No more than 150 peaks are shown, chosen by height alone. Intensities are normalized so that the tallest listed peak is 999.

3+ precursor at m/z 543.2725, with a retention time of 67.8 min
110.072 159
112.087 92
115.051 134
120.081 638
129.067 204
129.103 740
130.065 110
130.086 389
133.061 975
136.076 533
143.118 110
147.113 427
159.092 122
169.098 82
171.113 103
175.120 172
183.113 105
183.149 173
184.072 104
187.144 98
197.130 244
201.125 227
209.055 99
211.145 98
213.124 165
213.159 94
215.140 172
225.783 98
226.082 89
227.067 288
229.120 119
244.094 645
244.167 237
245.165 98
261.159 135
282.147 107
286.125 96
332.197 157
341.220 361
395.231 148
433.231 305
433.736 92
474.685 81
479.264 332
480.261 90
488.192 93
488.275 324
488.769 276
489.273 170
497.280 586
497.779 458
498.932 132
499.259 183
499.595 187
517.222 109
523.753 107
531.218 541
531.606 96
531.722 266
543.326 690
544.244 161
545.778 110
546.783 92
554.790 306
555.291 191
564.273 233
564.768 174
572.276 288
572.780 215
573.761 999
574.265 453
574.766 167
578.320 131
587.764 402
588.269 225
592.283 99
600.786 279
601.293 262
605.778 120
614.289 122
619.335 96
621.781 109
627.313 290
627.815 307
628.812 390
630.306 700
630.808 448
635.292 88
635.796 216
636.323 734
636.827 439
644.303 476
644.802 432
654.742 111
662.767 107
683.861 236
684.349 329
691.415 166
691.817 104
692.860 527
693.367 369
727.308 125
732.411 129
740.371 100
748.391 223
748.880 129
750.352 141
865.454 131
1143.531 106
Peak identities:
  147.113 y1
  244.167 y2
  341.220 y3
  171.113 y3++
  554.790 y9++
  636.323 y10++
  692.860 y11++
  244.094 b2
  129.103 y1-H2O
  130.086 y1-NH3
  545.778 y9-H2O++
  627.313 y10-H2O++
  627.815 y10-NH3++
  683.861 y11-H2O++
  684.349 y11-NH3++
  748.391 y12-NH3++
  226.082 b2-H2O
  227.067 b2-NH3
  120.081 imm F
  136.076 imm Y
  555.291 y9++ M+1
  636.827 y10++ M+1
  693.367 y11++ M+1
Best match: DQIYDIFQLLPPK with a calcium ion in place of two protons (+37.947 Da); the site is not settled (90%)
Measured neutral mass: 1626.796 Da

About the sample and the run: The sample was digested using trypsin. Fragmentation method: HCD.